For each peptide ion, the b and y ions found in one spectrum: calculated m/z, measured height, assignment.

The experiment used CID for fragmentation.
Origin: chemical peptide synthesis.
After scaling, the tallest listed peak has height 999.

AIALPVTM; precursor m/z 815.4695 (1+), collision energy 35
	251.106	50 (y2)
	256.166	20 (b3)
	369.250	50 (b4)
	447.227	999 (y4)
	466.302	20 (b5)
	560.311	140 (y5)
	565.371	180 (b6)
	631.348	70 (y6)
	666.419	260 (b7)

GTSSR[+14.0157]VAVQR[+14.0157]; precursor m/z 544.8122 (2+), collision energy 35
	159.076	10 (b2)
	189.135	300 (y1)
	252.132	20 (b5²⁺)
	293.687	20 (y5²⁺)
	317.193	90 (y2)
	333.140	20 (b4)
	337.185	10 (b7²⁺)
	378.746	80 (y6²⁺)
	386.719	50 (b8²⁺)
	416.262	110 (y3)
	422.262	60 (y7²⁺)
	450.749	90 (b9²⁺)
	465.778	130 (y8²⁺)
	487.299	470 (y4)
	503.257	140 (b5)
	516.301	659 (y9²⁺)
	586.367	689 (y5)
	602.326	70 (b6)
	673.363	140 (b7)
	756.484	20 (y6)
	772.431	390 (b8)
	843.516	10 (y7)
	900.490	999 (b9)

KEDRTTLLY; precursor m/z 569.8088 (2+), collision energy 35
	182.081	40 (y1)
	258.145	10 (b2)
	295.165	90 (y2)
	366.188	10 (b6²⁺)
	373.172	40 (b3)
	408.249	30 (y3)
	422.730	150 (b7²⁺)
	479.272	999 (b8²⁺)
	529.273	20 (b4)
	731.368	10 (b6)
	766.446	60 (y6)
	844.452	140 (b7)
	881.473	60 (y7)
	957.536	80 (b8)
	1010.515	110 (y8)

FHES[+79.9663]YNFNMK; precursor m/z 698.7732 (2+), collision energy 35
	278.153	90 (y2)
	285.135	999 (b2)
	392.196	180 (y3)
	414.177	380 (b3)
	429.645	20 (b6²⁺)
	492.188	10 (y7²⁺)
	503.179	30 (b7²⁺)
	539.265	120 (y4)
	556.710	30 (y8²⁺)
	560.200	30 (b8²⁺)
	581.176	190 (b4)
	625.239	20 (y9²⁺)
	625.720	779 (b9²⁺)
	653.308	310 (y5)
	744.239	40 (b5)
	816.371	260 (y6)
	858.282	110 (b6)
	983.369	280 (y7)
	1005.350	110 (b7)
	1112.412	310 (y8)
	1119.393	130 (b8)
	1249.471	20 (y9)
	1250.434	120 (b9)

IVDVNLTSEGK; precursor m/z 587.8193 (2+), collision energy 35
	204.134	20 (y2)
	213.160	140 (b2)
	328.187	120 (b3)
	333.177	10 (y3)
	420.209	100 (y4)
	427.255	70 (b4)
	481.743	10 (y9²⁺)
	521.257	150 (y5)
	531.277	30 (y10²⁺)
	541.298	40 (b5)
	634.341	80 (y6)
	654.382	70 (b6)
	748.384	320 (y7)
	755.430	30 (b7)
	847.452	120 (y8)
	962.479	999 (y9)
	971.504	20 (b9)
	1061.547	50 (y10)

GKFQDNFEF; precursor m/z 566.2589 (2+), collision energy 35
	166.086	190 (y1)
	186.124	80 (b2)
	231.129	40 (b4²⁺)
	288.642	20 (b5²⁺)
	295.129	80 (y2)
	333.192	30 (b3)
	419.198	30 (b7²⁺)
	442.197	130 (y3)
	461.251	220 (b4)
	483.719	589 (b8²⁺)
	556.240	50 (y4)
	576.278	80 (b5)
	671.267	130 (y5)
	690.321	80 (b6)
	799.326	10 (y6)
	837.389	240 (b7)
	946.394	110 (y7)
	966.432	999 (b8)

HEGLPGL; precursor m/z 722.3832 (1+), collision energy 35
	267.109	140 (b2)
	286.176	140 (y3)
	324.130	130 (b3)
	399.260	20 (y4)
	437.214	999 (b4)
	534.267	30 (b5)
	585.324	20 (y6)
	591.289	80 (b6)

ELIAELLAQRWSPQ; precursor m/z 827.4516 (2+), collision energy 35
	244.129	260 (y2)
	331.161	130 (y3)
	517.241	80 (y4)
	556.298	20 (b5)
	569.335	20 (b10²⁺)
	614.328	10 (y10²⁺)
	649.846	30 (y11²⁺)
	662.375	40 (b11²⁺)
	669.382	90 (b6)
	673.342	110 (y5)
	705.891	50 (b12²⁺)
	706.388	70 (y12²⁺)
	754.417	360 (b13²⁺)
	762.930	60 (y13²⁺)
	782.466	180 (b7)
	801.400	140 (y6)
	853.503	100 (b8)
	872.437	100 (y7)
	981.562	70 (b9)
	985.521	40 (y8)
	1137.663	190 (b10)
	1227.648	10 (y10)
	1298.685	10 (y11)
	1323.742	290 (b11)
	1410.774	999 (b12)
	1411.769	819 (y12)
	1507.827	40 (b13)

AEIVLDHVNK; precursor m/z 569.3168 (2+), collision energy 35
	201.087	229 (b2)
	261.156	125 (y2)
	314.171	395 (b3)
	360.224	104 (y3)
	363.201	42 (y6²⁺)
	412.735	42 (y7²⁺)
	413.239	291 (b4)
	439.243	21 (b8²⁺)
	469.277	978 (y8²⁺)
	496.264	42 (b9²⁺)
	497.283	500 (y4)
	526.324	104 (b5)
	533.798	104 (y9²⁺)
	612.310	520 (y5)
	641.350	62 (b6)
	725.394	999 (y6)
	778.409	83 (b7)
	824.462	749 (y7)
	877.478	187 (b8)
	937.547	312 (y8)
	991.521	166 (b9)